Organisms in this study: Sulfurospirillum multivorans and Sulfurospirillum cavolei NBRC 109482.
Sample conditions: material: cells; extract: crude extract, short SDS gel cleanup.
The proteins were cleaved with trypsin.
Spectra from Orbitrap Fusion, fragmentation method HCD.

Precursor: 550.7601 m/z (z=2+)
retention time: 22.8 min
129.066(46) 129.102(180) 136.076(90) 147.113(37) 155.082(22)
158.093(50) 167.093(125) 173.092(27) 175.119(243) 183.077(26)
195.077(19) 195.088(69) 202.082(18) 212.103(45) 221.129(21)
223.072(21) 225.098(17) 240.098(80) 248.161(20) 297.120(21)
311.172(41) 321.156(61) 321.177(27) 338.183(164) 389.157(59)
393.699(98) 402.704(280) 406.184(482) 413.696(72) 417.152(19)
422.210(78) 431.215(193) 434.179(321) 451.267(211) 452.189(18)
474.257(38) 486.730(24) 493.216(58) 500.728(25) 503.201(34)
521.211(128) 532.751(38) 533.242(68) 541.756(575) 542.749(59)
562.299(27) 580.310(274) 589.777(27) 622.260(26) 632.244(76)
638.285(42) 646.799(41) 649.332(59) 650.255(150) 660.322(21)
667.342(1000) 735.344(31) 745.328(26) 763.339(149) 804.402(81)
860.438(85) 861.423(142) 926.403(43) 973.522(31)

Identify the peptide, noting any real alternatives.
(pyro)-QQGHSELYR [99%]

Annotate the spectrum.
Imm-Y: 136.076
y1-NH3: 158.093
internal GH-CO: 167.093
y1: 175.119
internal GH: 195.088
a2: 212.103
b2-NH3: 223.072
internal HS: 225.098
b2: 240.098
b3: 297.120
y2-NH3: 321.156
y2: 338.183
y6-H2O++: 393.699
y6++: 402.704
a4: 406.184
b4-NH3: 417.152
y7-H2O++: 422.210
y7++: 431.215
b4: 434.179
y3: 451.267
y8-NH3++: 486.730
a5: 493.216
b5-H2O: 503.201
b5: 521.211
p-H2O++: 541.756
y4-H2O: 562.299
y4: 580.310
a6: 622.260
b6-H2O: 632.244
y5-H2O: 649.332
b6: 650.255
y5: 667.342
a7: 735.344
b7-H2O: 745.328
b7: 763.339
y6: 804.402
y7: 861.423
b8: 926.403

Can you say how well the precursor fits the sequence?
With a calculated m/z of 550.7596, the error comes to +0.9 ppm.

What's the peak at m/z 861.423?
Peak m/z 861.423 -> y7: the last 7 residues (GHSELYR), charge 1+.

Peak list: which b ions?
b2, b3, b4, b5, b6, b7 and b8.

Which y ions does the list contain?
y1, y2, y3, y4, y5, y6 and y7.